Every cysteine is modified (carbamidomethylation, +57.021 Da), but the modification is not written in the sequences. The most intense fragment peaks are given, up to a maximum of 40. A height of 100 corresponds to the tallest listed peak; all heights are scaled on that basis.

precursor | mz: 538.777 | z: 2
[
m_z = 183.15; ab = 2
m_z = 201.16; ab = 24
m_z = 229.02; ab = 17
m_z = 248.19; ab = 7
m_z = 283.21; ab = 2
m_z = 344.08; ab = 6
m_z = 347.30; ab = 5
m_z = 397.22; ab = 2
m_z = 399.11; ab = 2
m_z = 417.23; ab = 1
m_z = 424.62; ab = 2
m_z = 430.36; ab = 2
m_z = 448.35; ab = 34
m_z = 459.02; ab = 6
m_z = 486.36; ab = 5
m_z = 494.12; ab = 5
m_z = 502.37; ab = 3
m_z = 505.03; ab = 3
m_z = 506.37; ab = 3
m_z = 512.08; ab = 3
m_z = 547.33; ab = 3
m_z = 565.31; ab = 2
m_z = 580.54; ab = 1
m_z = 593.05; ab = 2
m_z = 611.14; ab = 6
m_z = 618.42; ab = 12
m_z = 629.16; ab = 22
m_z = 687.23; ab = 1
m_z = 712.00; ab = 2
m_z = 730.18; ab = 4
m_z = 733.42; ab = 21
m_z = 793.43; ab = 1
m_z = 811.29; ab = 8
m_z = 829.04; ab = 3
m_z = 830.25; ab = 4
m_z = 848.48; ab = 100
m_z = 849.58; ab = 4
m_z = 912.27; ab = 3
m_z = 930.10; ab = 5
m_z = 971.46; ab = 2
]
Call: DLDDAVTVTK, 0.99
Theoretical neutral mass: 1075.5397 Da | Matched intensity: 86% | Bonds covered: 7 of 9 | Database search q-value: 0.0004 | Protein: Ribonuclease R (rnr, O32231)
Peak identities: 248.19 is y(2) +TK, 347.30 is y(3) +V, 448.35 is y(4) +T, 547.33 is y(5) +V, 618.42 is y(6) +A, 733.42 is y(7) +D, 848.48 is y(8) +D, 424.62 is y(8)^2, 229.02 is b(2) +DL, 344.08 is b(3) +D, 459.02 is b(4) +D, 629.16 is b(6) +AV, 730.18 is b(7) +T, 830.25 is y(8)-H2O, 512.08 is b(5)-H2O, 611.14 is b(6)-H2O, 811.29 is b(8)-H2O, 912.27 is b(9)-H2O, 201.16 is a(2), 849.58 is y(8) M+1

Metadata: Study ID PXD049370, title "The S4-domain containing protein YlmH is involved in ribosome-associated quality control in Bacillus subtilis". Organism of origin: Bacillus subtilis subsp. subtilis str. 168. The study looks for new ribosome rescue factors in Bacillus subtilis and identifies YlmH as a ribosome-associated quality control factor. Proteomics of anti-FLAG pull-downs (YlmH-FLAG, other tagged proteins and an untagged control) confirmed that YlmH co-purifies with 50S ribosomal subunit proteins. The sample: strain: 168; material: cells; medium: LB; extract: anti-FLAG affinity pull-down, in-gel tryptic digest. The peptides result from digestion with trypsin. Data acquired on Q Exactive Plus. The fragment scans are low resolution (about ±0.5 m/z).